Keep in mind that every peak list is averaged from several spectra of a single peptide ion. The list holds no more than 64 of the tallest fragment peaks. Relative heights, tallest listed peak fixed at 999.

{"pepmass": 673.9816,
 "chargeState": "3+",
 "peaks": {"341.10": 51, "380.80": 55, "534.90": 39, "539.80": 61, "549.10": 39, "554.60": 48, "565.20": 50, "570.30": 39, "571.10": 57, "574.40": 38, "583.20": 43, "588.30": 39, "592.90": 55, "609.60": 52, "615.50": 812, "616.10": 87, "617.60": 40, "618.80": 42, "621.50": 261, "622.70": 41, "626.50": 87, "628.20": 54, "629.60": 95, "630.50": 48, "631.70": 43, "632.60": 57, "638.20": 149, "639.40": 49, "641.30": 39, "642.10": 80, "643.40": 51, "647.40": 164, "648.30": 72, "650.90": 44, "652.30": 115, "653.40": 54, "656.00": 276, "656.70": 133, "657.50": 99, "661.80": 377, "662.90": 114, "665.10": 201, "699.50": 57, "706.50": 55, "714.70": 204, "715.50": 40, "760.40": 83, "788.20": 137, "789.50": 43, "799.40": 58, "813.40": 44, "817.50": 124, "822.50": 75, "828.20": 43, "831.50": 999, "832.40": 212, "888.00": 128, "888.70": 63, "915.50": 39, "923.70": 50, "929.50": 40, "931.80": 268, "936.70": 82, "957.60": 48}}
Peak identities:
- 760.40: y6
- 534.90: y9^2
- 570.30: y10^2
- 714.70: y13^2
- 788.20: y14^2
- 831.50: y15^2
- 888.00: y16^2
- 931.80: y17^2
- 621.50: y17^3
- 661.80: y12-H2O^2
- 615.50: y17-H2O^3
- 652.30: a7
Peptide candidates: {"ASSISM[Oxidation]SSNAHGNPNFLNR": "99%"}
Mods: oxidation on M6; From protein: Vacuolar amino acid transporter 3 (avt3, Q10074); Taxon: Schizosaccharomyces pombe; Order taken from the database: A1-S2, S7-N9, H11-N13, P14-R19

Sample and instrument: Source organism: Schizosaccharomyces pombe. The data were collected using CID fragmentation. Low-resolution MS/MS; allow 0.5 m/z on fragment masses.